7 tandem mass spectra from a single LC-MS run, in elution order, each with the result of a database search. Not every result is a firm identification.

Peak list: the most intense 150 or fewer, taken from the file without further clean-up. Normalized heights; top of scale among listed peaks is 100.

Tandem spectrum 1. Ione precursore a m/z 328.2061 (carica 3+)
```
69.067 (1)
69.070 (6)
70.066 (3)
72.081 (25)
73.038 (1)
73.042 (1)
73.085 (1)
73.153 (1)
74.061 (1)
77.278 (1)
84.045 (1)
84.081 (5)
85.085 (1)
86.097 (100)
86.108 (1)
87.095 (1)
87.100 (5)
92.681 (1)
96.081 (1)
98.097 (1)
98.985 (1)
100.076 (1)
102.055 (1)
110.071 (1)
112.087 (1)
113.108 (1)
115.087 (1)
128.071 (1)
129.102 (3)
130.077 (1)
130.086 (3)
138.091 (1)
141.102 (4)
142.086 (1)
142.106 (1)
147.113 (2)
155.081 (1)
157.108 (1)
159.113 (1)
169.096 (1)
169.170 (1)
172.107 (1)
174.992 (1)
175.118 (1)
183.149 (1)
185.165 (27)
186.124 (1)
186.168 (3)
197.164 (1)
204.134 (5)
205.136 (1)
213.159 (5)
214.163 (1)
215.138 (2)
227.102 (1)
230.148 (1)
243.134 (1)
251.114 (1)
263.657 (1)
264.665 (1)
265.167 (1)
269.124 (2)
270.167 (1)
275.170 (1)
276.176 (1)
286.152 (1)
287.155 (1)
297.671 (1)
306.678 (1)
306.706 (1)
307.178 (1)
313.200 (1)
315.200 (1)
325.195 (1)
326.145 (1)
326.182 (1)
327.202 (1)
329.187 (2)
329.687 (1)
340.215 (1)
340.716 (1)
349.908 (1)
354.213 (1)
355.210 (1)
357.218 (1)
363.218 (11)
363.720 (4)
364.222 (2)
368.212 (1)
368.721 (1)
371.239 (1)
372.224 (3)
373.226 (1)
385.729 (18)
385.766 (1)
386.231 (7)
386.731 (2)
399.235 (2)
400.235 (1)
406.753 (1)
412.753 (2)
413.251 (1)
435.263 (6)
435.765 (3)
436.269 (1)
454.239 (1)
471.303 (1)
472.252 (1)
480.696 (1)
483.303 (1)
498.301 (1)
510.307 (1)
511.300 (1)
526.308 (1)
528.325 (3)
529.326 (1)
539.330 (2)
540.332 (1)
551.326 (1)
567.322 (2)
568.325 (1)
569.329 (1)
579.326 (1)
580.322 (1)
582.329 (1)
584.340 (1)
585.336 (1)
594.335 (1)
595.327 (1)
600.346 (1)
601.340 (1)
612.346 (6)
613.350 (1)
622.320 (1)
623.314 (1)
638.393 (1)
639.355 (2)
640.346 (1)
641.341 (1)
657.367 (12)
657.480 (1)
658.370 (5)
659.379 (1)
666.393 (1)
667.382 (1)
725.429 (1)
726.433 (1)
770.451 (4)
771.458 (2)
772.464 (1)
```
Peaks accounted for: -
Best candidate: no peptide assigned
Observed mass: 981.596 Da

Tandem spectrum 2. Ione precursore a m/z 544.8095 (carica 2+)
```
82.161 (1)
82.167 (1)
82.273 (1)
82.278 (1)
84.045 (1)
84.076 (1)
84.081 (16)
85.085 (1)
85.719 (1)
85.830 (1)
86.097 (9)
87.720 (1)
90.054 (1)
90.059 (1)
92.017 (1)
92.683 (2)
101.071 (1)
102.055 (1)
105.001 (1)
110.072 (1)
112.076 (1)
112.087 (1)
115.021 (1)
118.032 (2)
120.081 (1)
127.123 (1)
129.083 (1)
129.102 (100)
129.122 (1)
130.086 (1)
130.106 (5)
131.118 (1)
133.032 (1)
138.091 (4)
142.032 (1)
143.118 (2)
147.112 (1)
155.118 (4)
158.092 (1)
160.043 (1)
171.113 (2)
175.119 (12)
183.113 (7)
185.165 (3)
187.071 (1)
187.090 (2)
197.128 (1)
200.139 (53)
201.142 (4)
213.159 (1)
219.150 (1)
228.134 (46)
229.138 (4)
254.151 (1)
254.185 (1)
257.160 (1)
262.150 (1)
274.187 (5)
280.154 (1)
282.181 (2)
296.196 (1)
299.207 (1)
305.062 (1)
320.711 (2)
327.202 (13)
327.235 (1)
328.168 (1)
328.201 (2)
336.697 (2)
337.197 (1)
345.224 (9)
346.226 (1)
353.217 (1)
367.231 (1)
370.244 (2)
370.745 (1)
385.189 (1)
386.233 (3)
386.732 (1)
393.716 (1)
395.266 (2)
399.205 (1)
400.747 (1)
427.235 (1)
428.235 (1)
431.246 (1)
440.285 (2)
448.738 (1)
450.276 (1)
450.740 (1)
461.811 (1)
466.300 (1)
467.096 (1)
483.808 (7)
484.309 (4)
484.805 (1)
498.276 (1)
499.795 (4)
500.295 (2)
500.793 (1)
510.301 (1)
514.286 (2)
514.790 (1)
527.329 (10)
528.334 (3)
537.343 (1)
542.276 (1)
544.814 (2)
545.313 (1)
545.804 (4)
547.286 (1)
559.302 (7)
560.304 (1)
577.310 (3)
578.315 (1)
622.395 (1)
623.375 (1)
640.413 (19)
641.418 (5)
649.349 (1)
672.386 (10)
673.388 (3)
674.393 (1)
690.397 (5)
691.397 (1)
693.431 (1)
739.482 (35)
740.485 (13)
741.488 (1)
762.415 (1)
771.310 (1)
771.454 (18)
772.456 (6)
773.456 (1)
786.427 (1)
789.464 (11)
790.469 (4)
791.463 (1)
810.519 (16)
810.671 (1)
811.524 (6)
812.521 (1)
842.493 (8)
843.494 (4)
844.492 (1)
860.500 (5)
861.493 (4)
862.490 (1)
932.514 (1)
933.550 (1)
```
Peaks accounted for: -
Best candidate: not identified
Observed mass: 1087.604 Da

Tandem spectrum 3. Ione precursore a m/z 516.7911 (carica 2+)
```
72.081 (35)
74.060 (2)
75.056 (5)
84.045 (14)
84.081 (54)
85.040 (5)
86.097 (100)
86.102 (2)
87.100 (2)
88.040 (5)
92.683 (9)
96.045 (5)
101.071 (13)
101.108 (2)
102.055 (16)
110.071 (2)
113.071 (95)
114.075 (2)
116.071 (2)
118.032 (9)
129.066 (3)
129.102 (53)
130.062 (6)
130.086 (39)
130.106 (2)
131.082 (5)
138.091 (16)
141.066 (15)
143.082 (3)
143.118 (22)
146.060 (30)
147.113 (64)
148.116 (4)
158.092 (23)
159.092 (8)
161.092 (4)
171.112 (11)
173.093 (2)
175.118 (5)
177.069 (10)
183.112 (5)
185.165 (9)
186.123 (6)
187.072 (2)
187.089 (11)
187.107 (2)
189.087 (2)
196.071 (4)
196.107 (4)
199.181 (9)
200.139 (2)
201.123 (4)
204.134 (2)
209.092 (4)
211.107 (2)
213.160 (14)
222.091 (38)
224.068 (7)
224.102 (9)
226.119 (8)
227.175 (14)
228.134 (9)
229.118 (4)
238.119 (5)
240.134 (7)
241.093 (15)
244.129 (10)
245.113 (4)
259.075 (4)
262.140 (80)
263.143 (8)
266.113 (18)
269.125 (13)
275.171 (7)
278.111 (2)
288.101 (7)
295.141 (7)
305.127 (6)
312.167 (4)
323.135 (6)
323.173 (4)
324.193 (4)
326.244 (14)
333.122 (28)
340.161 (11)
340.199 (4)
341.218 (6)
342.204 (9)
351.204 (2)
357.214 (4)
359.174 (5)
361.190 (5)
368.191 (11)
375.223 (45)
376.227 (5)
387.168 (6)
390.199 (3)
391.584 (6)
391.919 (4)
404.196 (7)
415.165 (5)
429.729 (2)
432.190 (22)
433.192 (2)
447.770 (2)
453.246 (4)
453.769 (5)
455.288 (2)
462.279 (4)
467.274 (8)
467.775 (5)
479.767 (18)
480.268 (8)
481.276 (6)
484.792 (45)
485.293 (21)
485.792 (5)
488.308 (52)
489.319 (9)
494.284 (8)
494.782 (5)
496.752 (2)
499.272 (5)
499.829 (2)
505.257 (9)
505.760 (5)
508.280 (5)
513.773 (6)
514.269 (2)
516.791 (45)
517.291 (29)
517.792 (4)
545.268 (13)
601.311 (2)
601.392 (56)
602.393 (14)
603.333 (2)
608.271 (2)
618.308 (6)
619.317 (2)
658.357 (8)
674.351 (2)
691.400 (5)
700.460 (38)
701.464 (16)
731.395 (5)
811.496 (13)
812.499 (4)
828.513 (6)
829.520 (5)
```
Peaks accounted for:
* 147.113 = y1 +K
* 262.140 = y2 +D
* 375.223 = y3 +L
* 488.308 = y4 +L
* 601.392 = y5 +I
* 700.460 = y6 +V
* 828.513 = y7 +Q
* 333.122 = b2 +(cam)-M(ox)Q
* 432.190 = b3 +V
* 658.357 = b5 +IL
* 129.102 = y1-H2O
* 130.086 = y1-NH3
* 244.129 = y2-H2O
* 245.113 = y2-NH3
* 357.214 = y3-H2O
* 811.496 = y7-NH3
* 269.125 = b2-CH4SO
* 368.191 = b3-CH4SO
* 415.165 = b3-NH3
* 481.276 = b4-CH4SO
* 177.069 = a1
* 305.127 = a2
* 404.196 = a3
* 484.792 = prec-CH4SO²⁺
* 508.280 = prec-NH3²⁺
* 516.791 = prec²⁺
* 185.165 = VI-CO internal
* 199.181 = IL-CO internal
* 200.139 = QV-CO internal
* 201.123 = LD-CO internal
* 213.160 = VI internal
* 227.175 = IL internal
* 228.134 = QV internal
* 229.118 = LD internal
* 326.244 = VIL internal
* 341.218 = QVI internal
* 342.204 = LLD internal
* 455.288 = ILLD internal
* 72.081 = imm(V)
* 84.045 = imm(Q-NH3)
* 84.081 = imm(K-NH3)
* 86.097 = imm(L/I)
* 88.040 = imm(D)
* 101.071 = imm(Q)
* 101.108 = imm(K)
* 87.100 = imm(L/I)+i
* 130.106 = y1-H2O+i
* 148.116 = y1+i
* 263.143 = y2+i
* 376.227 = y3+i
* 433.192 = b3+i
* 485.293 = prec-CH4SO²⁺+i
* 485.792 = prec-CH4SO²⁺+2i
* 517.291 = prec²⁺+i
* 517.792 = prec²⁺+2i
* 602.393 = y5+i
* 701.464 = y6+i
* 812.499 = y7-NH3+i
* 829.520 = y7+i
Best candidate: (cam)-M(ox)QVILLDK, 90%
Molecular formula: C45H81N11O14S
Precursor mass error: -0.8 ppm
Explained intensity: 61%
Cleavages seen: 7 of 7
Observed mass: 1031.568 Da

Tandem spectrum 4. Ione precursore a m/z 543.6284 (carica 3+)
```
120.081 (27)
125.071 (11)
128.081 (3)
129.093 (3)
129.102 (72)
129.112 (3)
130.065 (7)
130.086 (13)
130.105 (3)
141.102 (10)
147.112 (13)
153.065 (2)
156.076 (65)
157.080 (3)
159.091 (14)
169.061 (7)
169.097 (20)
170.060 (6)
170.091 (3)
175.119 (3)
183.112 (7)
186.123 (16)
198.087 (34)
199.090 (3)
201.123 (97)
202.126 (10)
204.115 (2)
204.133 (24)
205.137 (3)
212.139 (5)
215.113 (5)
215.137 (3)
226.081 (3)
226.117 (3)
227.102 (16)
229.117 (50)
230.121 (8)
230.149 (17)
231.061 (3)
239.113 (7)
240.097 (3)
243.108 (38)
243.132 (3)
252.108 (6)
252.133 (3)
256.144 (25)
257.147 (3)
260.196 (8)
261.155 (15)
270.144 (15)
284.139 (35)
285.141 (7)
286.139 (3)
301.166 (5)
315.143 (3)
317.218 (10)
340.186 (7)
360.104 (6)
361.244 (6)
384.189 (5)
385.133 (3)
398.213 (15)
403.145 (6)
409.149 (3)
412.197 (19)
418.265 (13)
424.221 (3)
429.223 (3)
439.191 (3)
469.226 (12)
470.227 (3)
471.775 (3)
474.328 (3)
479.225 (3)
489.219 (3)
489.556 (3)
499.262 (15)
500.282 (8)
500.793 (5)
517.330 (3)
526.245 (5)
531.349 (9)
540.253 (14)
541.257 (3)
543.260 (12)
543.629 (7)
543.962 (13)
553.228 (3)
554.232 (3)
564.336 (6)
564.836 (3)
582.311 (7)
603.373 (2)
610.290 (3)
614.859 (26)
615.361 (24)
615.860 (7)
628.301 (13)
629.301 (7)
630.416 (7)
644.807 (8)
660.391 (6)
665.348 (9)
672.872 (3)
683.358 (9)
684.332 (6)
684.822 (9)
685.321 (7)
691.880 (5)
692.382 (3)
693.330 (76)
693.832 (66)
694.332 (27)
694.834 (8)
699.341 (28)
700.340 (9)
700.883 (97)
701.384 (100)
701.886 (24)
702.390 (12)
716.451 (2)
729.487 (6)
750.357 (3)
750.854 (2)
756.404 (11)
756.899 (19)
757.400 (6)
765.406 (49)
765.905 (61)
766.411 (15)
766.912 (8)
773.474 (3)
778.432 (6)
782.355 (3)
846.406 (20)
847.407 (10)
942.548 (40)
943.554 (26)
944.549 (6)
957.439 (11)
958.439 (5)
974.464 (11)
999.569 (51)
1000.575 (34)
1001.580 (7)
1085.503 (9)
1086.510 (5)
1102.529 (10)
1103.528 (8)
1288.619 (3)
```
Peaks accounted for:
* 147.112 = y1 +K
* 260.196 = y2 +L
* 361.244 = y3 +T
* 474.328 = y4 +L
* 660.391 = y5 +E(cam)
* 773.474 = y6 +L
* 999.569 = y8 +PE
* 564.336 = y9²⁺ +K
* 614.859 = y10²⁺ +T
* 700.883 = y12²⁺ +GD
* 765.406 = y13²⁺ +E
* 229.117 = b2 +VE
* 286.139 = b3 +G
* 129.102 = y1-H2O
* 130.086 = y1-NH3
* 691.880 = y12-H2O²⁺
* 756.404 = y13-H2O²⁺
* 201.123 = a2
* 543.629 = prec³⁺
* 340.186 = PEL internal
* 403.145 = EGDT internal
* 202.126 = a2+i
* 230.121 = b2+i
* 543.962 = prec³⁺+i
* 564.836 = y9²⁺+i
* 615.361 = y10²⁺+i
* 615.860 = y10²⁺+2i
* 692.382 = y12-H2O²⁺+i
* 701.384 = y12²⁺+i
* 701.886 = y12²⁺+2i
* 702.390 = y12²⁺+3i
* 756.899 = y13-H2O²⁺+i
* 757.400 = y13-H2O²⁺+2i
* 765.905 = y13²⁺+i
* 766.411 = y13²⁺+2i
* 766.912 = y13²⁺+3i
* 1000.575 = y8+i
* 1001.580 = y8+2i
Best candidate: VEGDTKPELE(cam)LTLK, 55%
Observed mass: 1627.863 Da

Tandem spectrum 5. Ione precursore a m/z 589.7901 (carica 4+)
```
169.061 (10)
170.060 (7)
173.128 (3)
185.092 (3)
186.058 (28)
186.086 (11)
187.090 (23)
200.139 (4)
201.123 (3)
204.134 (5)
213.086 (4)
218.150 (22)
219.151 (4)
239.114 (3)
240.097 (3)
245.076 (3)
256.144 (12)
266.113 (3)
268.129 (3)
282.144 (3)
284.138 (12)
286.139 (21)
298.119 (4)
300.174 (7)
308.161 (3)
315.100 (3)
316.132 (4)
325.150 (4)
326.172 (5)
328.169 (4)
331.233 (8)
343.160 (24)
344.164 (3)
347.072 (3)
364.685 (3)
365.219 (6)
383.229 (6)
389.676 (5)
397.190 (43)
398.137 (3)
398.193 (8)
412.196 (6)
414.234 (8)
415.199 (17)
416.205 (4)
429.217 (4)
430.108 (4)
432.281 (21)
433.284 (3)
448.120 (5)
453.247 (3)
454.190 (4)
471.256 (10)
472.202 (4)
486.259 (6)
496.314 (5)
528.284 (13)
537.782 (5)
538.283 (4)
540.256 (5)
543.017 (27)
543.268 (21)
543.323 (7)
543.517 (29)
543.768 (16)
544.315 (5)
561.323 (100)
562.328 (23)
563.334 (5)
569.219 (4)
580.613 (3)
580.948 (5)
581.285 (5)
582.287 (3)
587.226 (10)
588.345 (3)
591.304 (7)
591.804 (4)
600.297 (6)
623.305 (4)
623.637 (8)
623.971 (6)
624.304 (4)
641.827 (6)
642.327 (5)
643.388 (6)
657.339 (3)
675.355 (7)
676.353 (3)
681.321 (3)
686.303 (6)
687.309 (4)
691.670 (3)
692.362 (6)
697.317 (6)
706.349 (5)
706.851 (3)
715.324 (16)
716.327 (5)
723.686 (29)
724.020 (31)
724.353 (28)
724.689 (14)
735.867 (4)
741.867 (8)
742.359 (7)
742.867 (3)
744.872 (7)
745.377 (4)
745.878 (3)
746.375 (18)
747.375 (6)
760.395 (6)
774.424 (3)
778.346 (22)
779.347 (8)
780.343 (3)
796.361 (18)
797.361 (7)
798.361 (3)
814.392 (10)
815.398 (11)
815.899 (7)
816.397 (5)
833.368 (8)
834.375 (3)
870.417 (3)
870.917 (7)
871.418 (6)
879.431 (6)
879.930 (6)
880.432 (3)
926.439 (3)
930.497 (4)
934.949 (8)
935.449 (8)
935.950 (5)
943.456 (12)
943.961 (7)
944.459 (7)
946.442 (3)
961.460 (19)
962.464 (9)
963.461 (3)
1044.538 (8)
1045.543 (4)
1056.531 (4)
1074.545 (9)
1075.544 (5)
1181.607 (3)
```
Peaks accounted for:
* 204.134 = y2 +GK
* 760.395 = y7
* 930.497 = y8 +K(ac)
* 1044.538 = y9 +N
* 1181.607 = y10 +H
* 641.827 = y11²⁺ +T
* 706.349 = y12²⁺ +E
* 741.867 = y13²⁺ +A
* 815.398 = y14²⁺ +F
* 879.431 = y15²⁺ +Q
* 723.686 = y18³⁺ +PWQ
* 543.017 = y18⁴⁺
* 186.086 = b2 +AN
* 414.234 = y4-H2O
* 870.417 = y15-H2O²⁺
* 870.917 = y15-NH3²⁺
* 934.949 = y16-NH3²⁺
* 169.061 = b2-NH3
* 266.113 = b3-NH3
* 543.268 = y18⁴⁺+i
* 543.517 = y18⁴⁺+2i
* 543.768 = y18⁴⁺+3i
* 642.327 = y11²⁺+i
* 706.851 = y12²⁺+i
* 724.020 = y18³⁺+i
* 724.353 = y18³⁺+2i
* 724.689 = y18³⁺+3i
* 815.899 = y14²⁺+i
* 816.397 = y14²⁺+2i
* 871.418 = y15-NH3²⁺+i
* 879.930 = y15²⁺+i
* 880.432 = y15²⁺+2i
* 935.449 = y16-NH3²⁺+i
* 935.950 = y16-NH3²⁺+2i
* 1045.543 = y9+i
Best candidate: ANPWQQFAETHNK(ac)GDRVEGK picked at isotope +2, 99%
Molecular formula: C102H152N32O33
Explained intensity: 28%
Cleavages seen: 11 of 19
Observed mass: 2355.131 Da (M+2 peak)

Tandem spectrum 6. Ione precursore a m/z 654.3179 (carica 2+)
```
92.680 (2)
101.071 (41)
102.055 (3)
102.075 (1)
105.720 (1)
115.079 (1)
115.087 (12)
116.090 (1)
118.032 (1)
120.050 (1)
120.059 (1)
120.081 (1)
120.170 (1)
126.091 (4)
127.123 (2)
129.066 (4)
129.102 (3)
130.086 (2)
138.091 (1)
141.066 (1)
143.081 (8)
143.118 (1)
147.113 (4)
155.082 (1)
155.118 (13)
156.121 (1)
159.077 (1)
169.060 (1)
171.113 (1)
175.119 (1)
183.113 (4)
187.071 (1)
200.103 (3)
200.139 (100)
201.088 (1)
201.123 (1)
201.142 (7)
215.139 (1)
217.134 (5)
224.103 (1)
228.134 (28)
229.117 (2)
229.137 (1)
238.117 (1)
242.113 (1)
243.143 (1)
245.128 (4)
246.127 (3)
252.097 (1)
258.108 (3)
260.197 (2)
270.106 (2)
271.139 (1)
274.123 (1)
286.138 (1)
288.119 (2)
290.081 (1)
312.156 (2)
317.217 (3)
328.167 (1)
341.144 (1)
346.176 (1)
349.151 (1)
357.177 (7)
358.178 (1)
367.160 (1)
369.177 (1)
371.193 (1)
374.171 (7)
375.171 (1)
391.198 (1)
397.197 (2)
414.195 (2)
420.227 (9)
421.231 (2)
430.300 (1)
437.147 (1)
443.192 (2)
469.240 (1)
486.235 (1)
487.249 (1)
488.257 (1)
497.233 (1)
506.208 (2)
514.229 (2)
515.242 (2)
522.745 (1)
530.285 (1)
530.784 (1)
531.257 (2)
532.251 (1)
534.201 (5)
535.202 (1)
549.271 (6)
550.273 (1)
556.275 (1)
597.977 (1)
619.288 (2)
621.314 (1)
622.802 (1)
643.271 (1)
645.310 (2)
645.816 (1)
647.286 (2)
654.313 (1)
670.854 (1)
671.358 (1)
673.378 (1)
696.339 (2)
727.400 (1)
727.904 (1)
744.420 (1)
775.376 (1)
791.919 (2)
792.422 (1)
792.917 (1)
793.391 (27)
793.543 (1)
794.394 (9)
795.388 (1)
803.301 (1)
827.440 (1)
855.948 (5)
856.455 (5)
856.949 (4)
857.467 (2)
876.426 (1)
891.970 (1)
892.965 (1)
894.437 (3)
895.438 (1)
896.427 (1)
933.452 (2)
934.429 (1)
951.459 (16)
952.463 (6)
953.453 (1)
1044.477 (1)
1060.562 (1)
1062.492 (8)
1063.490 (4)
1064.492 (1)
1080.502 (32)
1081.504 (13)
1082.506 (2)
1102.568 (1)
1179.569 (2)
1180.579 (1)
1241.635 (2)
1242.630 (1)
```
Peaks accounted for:
* 147.113 = y1 +K
* 260.197 = y2 +L
* 420.227 = y3 +C(cam)
* 549.271 = y4 +E
* 696.339 = y5 +F
* 793.391 = y6 +P
* 397.197 = y6²⁺
* 894.437 = y7 +T
* 951.459 = y8 +G
* 1080.502 = y9 +E
* 1179.569 = y10 +V
* 129.066 = b1 +(cam)-A
* 228.134 = b2 +V
* 357.177 = b3 +E
* 414.195 = b4 +G
* 515.242 = b5 +T
* 129.102 = y1-H2O
* 130.086 = y1-NH3
* 531.257 = y4-H2O
* 775.376 = y6-H2O
* 876.426 = y7-H2O
* 933.452 = y8-H2O
* 934.429 = y8-NH3
* 1062.492 = y9-H2O
* 497.233 = b5-H2O
* 101.071 = a1
* 200.139 = a2
* 487.249 = a5
* 645.310 = prec-H2O²⁺
* 141.066 = GT-H2O internal
* 159.077 = GT internal
* 169.060 = EG-H2O internal
* 187.071 = EG internal
* 201.123 = VE-CO internal
* 217.134 = PF-CO internal
* 229.117 = VE internal
* 245.128 = PF internal
* 246.127 = C(cam)L-CO internal
* 270.106 = EGT-H2O internal
* 274.123 = C(cam)L internal
* 286.138 = VEG internal
* 288.119 = EGT internal
* 290.081 = EC(cam) internal
* 328.167 = TPF-H2O internal
* 346.176 = TPF internal
* 374.171 = PFE internal
* 437.147 = FEC(cam) internal
* 534.201 = PFEC(cam) internal
* 647.286 = PFEC(cam)L internal
* 102.055 = imm(E)
* 120.081 = imm(F)
* 102.075 = a1+i
* 201.142 = a2+i
* 229.137 = b2+i
* 358.178 = b3+i
* 375.171 = PFE internal+i
* 421.231 = y3+i
* 535.202 = PFEC(cam) internal+i
* 550.273 = y4+i
* 645.816 = prec-H2O²⁺+i
* 794.394 = y6+i
* 895.438 = y7+i
* 952.463 = y8+i
* 1063.490 = y9-H2O+i
* 1064.492 = y9-H2O+2i
* 1081.504 = y9+i
* 1082.506 = y9+2i
* 1180.579 = y10+i
Best candidate: (cam)-AVEGTPFEC(cam)LK, 85%
Molecular formula: C57H90N14O19S
Precursor mass error: -1.1 ppm
Explained intensity: 76%
Cleavages seen: 10 of 10
Observed mass: 1306.621 Da

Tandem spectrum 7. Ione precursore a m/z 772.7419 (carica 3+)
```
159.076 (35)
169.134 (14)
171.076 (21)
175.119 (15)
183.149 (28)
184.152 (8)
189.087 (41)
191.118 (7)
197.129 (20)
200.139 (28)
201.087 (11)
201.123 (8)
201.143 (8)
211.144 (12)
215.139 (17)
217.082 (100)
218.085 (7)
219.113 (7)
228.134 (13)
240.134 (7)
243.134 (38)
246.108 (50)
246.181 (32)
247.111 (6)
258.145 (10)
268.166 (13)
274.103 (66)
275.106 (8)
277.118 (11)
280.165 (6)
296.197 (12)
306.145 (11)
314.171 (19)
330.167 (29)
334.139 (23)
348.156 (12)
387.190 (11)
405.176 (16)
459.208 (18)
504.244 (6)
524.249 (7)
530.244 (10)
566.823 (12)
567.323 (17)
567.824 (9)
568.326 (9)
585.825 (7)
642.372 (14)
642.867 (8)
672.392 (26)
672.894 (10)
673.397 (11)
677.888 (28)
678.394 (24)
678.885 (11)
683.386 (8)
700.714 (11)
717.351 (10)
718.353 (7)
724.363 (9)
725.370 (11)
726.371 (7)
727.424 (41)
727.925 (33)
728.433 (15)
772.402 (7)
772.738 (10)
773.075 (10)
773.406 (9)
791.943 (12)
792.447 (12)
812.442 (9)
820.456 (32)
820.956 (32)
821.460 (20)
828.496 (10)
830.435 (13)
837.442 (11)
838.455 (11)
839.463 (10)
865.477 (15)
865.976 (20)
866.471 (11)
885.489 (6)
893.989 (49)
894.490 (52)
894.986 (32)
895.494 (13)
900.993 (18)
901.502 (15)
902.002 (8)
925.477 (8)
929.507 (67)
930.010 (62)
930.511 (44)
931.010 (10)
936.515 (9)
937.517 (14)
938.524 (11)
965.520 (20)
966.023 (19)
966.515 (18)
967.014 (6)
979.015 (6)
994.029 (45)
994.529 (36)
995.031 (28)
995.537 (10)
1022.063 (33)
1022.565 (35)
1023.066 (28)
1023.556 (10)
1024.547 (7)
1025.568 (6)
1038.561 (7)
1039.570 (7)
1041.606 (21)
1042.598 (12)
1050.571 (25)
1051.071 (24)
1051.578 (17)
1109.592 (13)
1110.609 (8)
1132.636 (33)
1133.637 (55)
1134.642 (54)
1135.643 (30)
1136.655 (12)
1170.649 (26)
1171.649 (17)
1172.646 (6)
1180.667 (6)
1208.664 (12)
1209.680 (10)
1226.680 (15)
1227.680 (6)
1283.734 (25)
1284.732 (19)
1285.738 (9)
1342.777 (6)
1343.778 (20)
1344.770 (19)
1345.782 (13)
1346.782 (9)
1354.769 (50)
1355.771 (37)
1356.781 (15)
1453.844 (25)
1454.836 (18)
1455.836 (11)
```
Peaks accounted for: -
Best candidate: unidentified
Observed mass: 2315.204 Da

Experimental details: Sample conditions: method: data-dependent acquisition. Digestion of the proteins employed trypsin. MS2 fragmentation method: HCD.